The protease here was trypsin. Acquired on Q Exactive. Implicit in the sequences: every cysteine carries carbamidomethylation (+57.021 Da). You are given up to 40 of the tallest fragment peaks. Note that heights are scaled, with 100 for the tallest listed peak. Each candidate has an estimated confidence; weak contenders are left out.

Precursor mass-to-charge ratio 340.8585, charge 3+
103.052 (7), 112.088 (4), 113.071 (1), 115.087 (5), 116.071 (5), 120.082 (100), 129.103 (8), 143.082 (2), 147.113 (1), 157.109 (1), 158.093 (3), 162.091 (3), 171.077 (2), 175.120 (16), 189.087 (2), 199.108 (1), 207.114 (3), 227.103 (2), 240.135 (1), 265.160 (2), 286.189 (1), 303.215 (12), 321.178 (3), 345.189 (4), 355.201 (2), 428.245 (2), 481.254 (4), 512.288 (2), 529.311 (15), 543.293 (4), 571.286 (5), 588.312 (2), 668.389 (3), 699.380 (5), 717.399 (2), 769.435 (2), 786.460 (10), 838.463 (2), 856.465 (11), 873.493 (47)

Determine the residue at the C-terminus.
Arginine (R)

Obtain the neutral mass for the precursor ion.
The m/z less the proton mass (1.00728), all multiplied by 3, is 1019.554 Da.

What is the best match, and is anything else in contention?
FSTRPEKR (almost certain)

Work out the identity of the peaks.
175.120  y1 +R
303.215  y2 +K
529.311  y4 +PE
265.160  y4++
786.460  y6 +TR
873.493  y7 +S
157.109  y1-H2O
158.093  y1-NH3
286.189  y2-NH3
512.288  y4-NH3
668.389  y5-NH3
769.435  y6-NH3
856.465  y7-NH3
428.245  y7-H2O++
207.114  a2
171.077  internal-ST-H2O
189.087  internal-ST
199.108  internal-PE-CO
227.103  internal-PE
345.189  internal-STR
355.201  internal-PEK
112.088  imm. R-NH3
120.082  imm. F

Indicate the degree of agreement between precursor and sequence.
The theoretical m/z is 340.8577, which gives an error of +2.4 ppm.

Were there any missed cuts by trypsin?
Yes, 1: after K7.

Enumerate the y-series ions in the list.
y1, y2, y4, y6 and y7.

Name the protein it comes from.
Threonine--tRNA ligase (thrS, A0A0B7GZ01, Treponema phagedenis), residues 362 to 369 (other genes whose proteins hold it: 1).